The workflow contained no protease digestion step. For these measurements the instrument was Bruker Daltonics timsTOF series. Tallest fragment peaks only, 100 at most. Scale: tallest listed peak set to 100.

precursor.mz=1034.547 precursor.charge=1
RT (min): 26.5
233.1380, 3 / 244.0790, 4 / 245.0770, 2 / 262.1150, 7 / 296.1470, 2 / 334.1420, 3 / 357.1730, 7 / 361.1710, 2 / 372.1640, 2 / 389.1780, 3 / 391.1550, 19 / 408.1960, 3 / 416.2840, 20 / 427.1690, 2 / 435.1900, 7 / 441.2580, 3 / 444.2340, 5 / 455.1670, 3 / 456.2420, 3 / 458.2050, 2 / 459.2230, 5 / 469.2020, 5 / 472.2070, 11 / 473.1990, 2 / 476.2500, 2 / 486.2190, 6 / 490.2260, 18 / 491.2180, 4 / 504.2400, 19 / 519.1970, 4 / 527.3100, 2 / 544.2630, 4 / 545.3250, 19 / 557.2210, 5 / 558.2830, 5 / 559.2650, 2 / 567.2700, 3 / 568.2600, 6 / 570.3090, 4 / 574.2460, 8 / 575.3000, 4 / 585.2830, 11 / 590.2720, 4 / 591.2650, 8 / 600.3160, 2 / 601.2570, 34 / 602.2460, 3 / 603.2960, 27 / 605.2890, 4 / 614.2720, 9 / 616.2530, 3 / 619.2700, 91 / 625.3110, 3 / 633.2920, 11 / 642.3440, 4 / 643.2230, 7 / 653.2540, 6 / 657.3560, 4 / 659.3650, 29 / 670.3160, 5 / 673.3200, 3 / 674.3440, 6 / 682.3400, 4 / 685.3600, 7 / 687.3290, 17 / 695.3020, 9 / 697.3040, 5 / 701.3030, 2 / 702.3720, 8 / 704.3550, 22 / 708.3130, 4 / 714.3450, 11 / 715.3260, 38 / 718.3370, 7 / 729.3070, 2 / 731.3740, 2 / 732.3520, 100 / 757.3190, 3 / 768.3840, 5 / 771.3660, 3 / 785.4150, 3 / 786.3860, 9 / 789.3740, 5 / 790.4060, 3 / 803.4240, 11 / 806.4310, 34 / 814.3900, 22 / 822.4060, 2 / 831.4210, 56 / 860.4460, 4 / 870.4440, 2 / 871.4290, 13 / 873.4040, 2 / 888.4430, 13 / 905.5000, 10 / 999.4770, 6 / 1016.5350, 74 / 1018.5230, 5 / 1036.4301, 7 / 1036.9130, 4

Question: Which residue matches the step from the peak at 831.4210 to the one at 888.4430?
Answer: Peak-to-peak difference 57.0220; matches glycine (G), residue mass 57.0215.

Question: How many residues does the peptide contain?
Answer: Number of residues: 9.

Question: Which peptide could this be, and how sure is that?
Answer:
1. EVFNELVGK [near certain, 99%]

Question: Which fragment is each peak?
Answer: 262.1150 (FN internal), 357.1730 (NEL internal), 391.1550 (FNE internal), 416.2840 (y(4)), 456.2420 (NELV internal), 472.2070 (b(4)-H2O), 473.1990 (b(4)-NH3), 490.2260 (b(4)), 504.2400 (FNEL internal), 527.3100 (y(5)-H2O), 545.3250 (y(5)), 591.2650 (a(5)), 601.2570 (b(5)-H2O), 602.2460 (b(5)-NH3), 619.2700 (b(5)), 642.3440 (y(6)-NH3), 659.3650 (y(6)), 704.3550 (a(6)), 714.3450 (b(6)-H2O), 715.3260 (b(6)-NH3), 732.3520 (b(6)), 803.4240 (a(7)), 806.4310 (y(7)), 814.3900 (b(7)-NH3), 831.4210 (b(7)), 860.4460 (a(8)), 870.4440 (b(8)-H2O), 871.4290 (b(8)-NH3), 888.4430 (b(8)), 905.5000 (y(8)), 1016.5350 (p-H2O)

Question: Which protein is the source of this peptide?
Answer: Integrin beta-1 (ITGB1, P05556), residues 230 to 238.